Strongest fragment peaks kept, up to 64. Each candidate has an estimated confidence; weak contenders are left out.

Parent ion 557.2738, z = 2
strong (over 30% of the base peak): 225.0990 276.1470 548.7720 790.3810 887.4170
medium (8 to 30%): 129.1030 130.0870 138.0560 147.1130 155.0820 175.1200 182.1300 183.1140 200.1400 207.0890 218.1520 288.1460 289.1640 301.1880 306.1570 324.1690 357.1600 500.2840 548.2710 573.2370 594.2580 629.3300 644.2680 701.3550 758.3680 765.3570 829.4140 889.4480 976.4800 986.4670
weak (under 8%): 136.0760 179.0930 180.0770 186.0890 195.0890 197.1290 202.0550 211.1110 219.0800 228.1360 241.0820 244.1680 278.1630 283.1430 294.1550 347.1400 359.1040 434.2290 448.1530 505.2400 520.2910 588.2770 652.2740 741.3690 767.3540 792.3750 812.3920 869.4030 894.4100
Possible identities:
#1 HSVPVC(+57.02)SEAK [99%]
Mods: carbamidomethylation on C6; Theoretical neutral mass: 1112.5284 Da; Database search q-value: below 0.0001; Neutral mass: 1112.533 Da
Explained peaks: 129.10 is y1-H2O; 130.09 is y1-NH3; 147.11 is y1; 197.13 is internal VP; 200.14 is y2-H2O; 207.09 is b2-H2O; 218.15 is y2; 225.10 is b2; 306.16 is b3-H2O; 324.17 is b3; 347.14 is internal VC(+57.02)S; 357.16 is internal PVC(+57.02); 434.23 is y4; 448.15 is internal C(+57.02)SEA; 520.29 is b5; 548.27 is prec-H2O(2+); 548.77 is prec-H2O(2+)+i; 573.24 is internal PVC(+57.02)SE; 594.26 is y5; 767.35 is b7; 790.38 is y7; 889.45 is y8; 976.48 is y9

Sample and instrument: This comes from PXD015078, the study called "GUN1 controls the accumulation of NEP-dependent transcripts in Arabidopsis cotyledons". This sample is of Arabidopsis thaliana origin. The sample: strain: Col-0; genotype: wild type; material: seedlings (cotyledons); treatment: lincomycin; time: 6 days after sowing; extract: soluble protein fraction. Digested with trypsin. Measurements were performed with Q Exactive as the instrument.